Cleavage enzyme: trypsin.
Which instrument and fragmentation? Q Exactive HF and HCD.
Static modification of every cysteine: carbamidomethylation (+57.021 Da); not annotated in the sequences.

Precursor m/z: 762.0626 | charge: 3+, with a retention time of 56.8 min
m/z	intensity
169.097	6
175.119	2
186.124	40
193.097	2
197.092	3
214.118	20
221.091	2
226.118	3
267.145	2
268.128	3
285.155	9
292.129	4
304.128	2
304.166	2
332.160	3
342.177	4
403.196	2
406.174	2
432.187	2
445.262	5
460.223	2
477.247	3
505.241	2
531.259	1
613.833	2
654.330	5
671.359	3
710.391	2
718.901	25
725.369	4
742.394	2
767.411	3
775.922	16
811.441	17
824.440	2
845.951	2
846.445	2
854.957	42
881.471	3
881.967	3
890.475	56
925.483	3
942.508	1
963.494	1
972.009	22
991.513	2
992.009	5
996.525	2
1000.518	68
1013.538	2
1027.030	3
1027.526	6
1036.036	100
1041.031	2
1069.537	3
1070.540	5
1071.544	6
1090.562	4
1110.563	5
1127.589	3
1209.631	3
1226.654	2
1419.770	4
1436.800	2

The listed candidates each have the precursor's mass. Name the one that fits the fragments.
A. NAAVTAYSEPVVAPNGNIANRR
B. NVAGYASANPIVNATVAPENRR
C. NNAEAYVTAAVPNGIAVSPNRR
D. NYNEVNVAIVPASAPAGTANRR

Answer B: NVAGYASANPIVNATVAPENRR. A count of matched b and y ions gives 2 for A, 22 for B, 2 for C and 3 for D.

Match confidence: 99%
Annotation:
175.12	y_1+
445.26	y_3+
671.36	y_5+
742.39	y_6+
942.51	y_8+
1013.54	y_9+
1127.59	y_10+
1226.65	y_11+
613.83	y_11++
1436.80	y_13+
718.90	y_13++
775.92	y_14++
811.44	y_15++
854.96	y_16++
890.48	y_17++
972.01	y_18++
1000.52	y_19++
1036.04	y_20++
214.12	b_2+
285.16	b_3+
342.18	b_4+
505.24	b_5+
654.33	y_5-NH3+
725.37	y_6-NH3+
824.44	y_7-NH3+
925.48	y_8-NH3+
996.53	y_9-NH3+
1110.56	y_10-NH3+
1209.63	y_11-NH3+
1419.77	y_13-NH3+
710.39	y_13-NH3++
767.41	y_14-NH3++
845.95	y_16-H2O++
846.45	y_16-NH3++
881.47	y_17-H2O++
881.97	y_17-NH3++
963.49	y_18-NH3++
991.51	y_19-H2O++
992.01	y_19-NH3++
1027.03	y_20-H2O++
1027.53	y_20-NH3++
197.09	b_2-NH3+
267.15	b_3-H2O+
268.13	b_3-NH3+
186.12	a_2+
477.25	a_5+
169.10	int(AP)
193.10	int(GY-CO)
221.09	int(GY)
292.13	int(AGY)